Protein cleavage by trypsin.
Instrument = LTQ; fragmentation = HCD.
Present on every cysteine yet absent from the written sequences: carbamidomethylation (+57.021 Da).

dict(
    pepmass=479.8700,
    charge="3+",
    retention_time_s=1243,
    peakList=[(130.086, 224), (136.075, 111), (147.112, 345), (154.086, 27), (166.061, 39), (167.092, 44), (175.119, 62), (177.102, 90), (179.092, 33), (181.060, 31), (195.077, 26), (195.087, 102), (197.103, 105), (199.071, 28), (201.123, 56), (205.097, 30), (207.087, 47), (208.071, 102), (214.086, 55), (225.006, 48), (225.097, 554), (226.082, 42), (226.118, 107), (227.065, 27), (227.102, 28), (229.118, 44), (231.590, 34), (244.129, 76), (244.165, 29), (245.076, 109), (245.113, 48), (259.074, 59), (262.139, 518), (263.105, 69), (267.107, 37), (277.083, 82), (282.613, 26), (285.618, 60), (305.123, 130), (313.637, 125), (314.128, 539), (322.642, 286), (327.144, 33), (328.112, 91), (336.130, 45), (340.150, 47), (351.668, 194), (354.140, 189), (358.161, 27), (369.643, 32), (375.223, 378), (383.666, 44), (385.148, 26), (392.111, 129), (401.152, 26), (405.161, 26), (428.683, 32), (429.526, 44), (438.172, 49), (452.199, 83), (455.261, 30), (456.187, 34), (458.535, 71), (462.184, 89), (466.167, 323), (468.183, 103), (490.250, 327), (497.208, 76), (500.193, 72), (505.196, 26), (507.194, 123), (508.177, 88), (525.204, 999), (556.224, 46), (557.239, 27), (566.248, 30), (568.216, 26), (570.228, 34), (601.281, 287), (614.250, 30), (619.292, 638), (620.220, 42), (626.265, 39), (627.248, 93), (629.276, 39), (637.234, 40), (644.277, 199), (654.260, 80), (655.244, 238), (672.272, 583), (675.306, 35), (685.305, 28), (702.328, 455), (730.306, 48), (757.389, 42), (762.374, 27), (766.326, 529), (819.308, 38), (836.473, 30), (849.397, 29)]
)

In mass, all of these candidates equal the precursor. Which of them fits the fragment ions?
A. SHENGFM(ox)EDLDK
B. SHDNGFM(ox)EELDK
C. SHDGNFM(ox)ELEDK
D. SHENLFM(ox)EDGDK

A, that is, SHENGFM(ox)EDLDK. For the b and y ions, the match counts are 14 for A, 4 for B, 3 for C and 5 for D.

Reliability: firm, 99%
What each peak is:
y1-NH3 130.086
y1 147.112
int GF-CO 177.102
a2 197.103
int DL-CO 201.123
int GF 205.097
b2-H2O 207.087
b2 225.097
b4-NH3 2+ 226.082
int ED-H2O 227.065
int DL 229.118
y2-H2O 244.129
int ED 245.076
y2-NH3 245.113
int M(ox)E-H2O 259.074
y2 262.139
b5 2+ 263.105
int HE 267.107
int M(ox)E 277.083
b3-H2O 336.130
int EDL-H2O 340.150
y6-CH4SO 2+ 351.668
b3 354.140
int EDL 358.161
y3 375.223
y6 2+ 383.666
int M(ox)ED 392.111
b7-H2O 2+ 401.152
int HENG 438.172
p-CH4SO 3+ 458.535
b8-NH3 2+ 466.167
b4 468.183
y4 490.250
a5 497.208
int M(ox)EDL 505.196
b5-H2O 507.194
b5-NH3 508.177
b5 525.204
y5-H2O 601.281
y5 619.292
a6 644.277
b6-H2O 654.260
b6-NH3 655.244
b6 672.272
y6-CH4SO 702.328
y6 766.326
b7 819.308
y7-CH4SO 849.397